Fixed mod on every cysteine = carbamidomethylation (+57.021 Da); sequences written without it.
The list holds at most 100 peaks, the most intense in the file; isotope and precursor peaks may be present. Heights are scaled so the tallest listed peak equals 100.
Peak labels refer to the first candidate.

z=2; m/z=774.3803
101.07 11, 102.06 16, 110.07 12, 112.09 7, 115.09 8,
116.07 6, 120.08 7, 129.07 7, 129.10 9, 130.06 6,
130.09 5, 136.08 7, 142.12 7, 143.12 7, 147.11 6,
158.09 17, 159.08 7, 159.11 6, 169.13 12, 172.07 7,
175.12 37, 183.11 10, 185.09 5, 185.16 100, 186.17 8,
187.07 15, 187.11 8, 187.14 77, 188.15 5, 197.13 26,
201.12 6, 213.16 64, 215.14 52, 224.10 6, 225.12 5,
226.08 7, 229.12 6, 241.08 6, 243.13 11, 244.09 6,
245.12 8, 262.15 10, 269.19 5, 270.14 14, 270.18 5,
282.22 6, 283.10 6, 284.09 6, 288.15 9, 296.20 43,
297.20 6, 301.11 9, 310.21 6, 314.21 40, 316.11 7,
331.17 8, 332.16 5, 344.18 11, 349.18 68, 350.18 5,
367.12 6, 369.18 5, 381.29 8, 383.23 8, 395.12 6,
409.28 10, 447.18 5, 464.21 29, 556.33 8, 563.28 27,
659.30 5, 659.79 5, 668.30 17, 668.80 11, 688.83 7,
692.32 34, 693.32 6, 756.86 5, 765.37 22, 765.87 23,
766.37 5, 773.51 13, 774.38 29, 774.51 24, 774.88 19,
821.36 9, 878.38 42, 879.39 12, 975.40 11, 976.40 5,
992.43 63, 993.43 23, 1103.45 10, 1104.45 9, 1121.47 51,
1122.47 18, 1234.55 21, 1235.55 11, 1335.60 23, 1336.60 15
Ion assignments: 175.12 is y1+ +R | 262.15 is y2+ +S | 349.18 is y3+ +S | 464.21 is y4+ +D | 563.28 is y5+ +V | 692.32 is y6+ +E | 821.36 is y7+ +E | 878.38 is y8+ +G | 992.43 is y9+ +N | 1121.47 is y10+ +E | 1234.55 is y11+ +L | 1335.60 is y12+ +T | 668.30 is y12++ | 213.16 is b2+ +VL | 314.21 is b3+ +T | 556.33 is b5+ +LE | 158.09 is y1-NH3+ | 245.12 is y2-NH3+ | 331.17 is y3-H2O+ | 332.16 is y3-NH3+ | 447.18 is y4-NH3+ | 975.40 is y9-NH3+ | 1103.45 is y10-H2O+ | 659.30 is y12-H2O++ | 296.20 is b3-H2O+ | 409.28 is b4-H2O+ | 185.16 is a2+ | 765.37 is p-H2O++ | 765.87 is p-NH3++ | 774.38 is p++ | 159.08 is internal GE-CO | 172.07 is internal NG | 187.07 is internal GE | 187.14 is internal LT-CO | 197.13 is internal LT-H2O | 201.12 is internal EV-CO | 215.14 is internal LT | 225.12 is internal LE-H2O | 226.08 is internal EN-H2O | 229.12 is internal EV | 243.13 is internal LE | 244.09 is internal EN | 283.10 is internal ENG-H2O | 301.11 is internal ENG | 316.11 is internal GEE | 344.18 is internal TLE | 102.06 is imm E | 112.09 is imm R-NH3 | 186.17 is a2+ 13C | 188.15 is internal LT-CO 13C | 297.20 is b3-H2O+ 13C | 350.18 is y3+ 13C | 659.79 is y12-H2O++ 13C | 668.80 is y12++ 13C | 693.32 is y6+ 13C | 766.37 is p-NH3++ 13C | 774.88 is p++ 13C | 879.39 is y8+ 13C | 976.40 is y9-NH3+ 13C | 993.43 is y9+ 13C | 1122.47 is y10+ 13C | 1235.55 is y11+ 13C | 1336.60 is y12+ 13C
Candidate: VLTLENGEEVDSSR
Assignment confidence: almost certain, 99%
Runners-up: none
Mods: none
Chemical formula: C63H106N18O27
Matched intensity: 81%
Precursor neutral mass: 1546.746 Da
Termini: one end was not made by the enzyme
Stretches of unproven order: V1-L2

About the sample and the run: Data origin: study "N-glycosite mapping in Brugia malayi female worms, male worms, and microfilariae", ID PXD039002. The sample derives from Brugia malayi. Peptides were produced with trypsin as the protease. Acquisition details: instrument Q Exactive, fragmentation HCD.